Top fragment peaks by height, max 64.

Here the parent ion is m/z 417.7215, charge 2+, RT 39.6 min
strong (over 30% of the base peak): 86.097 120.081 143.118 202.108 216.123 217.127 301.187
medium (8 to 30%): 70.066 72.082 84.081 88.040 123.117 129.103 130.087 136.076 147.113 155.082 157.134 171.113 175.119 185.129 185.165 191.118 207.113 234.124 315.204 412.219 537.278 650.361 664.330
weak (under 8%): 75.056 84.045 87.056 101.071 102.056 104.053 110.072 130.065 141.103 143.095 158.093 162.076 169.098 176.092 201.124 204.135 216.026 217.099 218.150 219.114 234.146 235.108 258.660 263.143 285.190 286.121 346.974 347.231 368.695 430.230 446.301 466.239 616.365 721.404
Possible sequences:
* GISFEPGK, 98%
Mods: none
Elemental formula: C38H59N9O12
Precursor mass error: +0.2 ppm
Matched intensity: 54%
Cleavages seen: 5 of 7
Taxon: Ectocarpus siliculosus
Measured neutral mass: 833.428 Da
Labelled peaks: 70.066 -> imm P; 84.045 -> imm E-H2O; 84.081 -> imm K-NH3; 86.097 -> imm L/I; 102.056 -> imm E; 120.081 -> imm F; 129.103 -> y1-H2O; 130.087 -> y1-NH3; 143.118 -> a2; 147.113 -> y1; 155.082 -> internal PG; 171.113 -> b2; 201.124 -> internal IS; 204.135 -> y2; 207.113 -> internal SF-CO; 217.099 -> internal SF-H2O; 235.108 -> internal SF; 301.187 -> y3; 412.219 -> y4-H2O; 430.230 -> y4; 664.330 -> y6

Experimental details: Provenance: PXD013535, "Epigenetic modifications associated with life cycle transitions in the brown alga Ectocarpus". Material from Ectocarpus siliculosus was analysed. Experimental condition: strain: Ec32; material: histones from isolated nuclei; extract: acid-extracted histones, SDS-PAGE gel band, protease digest. Proteins were subjected to digestion with trypsin. Mass spectrometer Q Exactive HF-X, fragmentation HCD.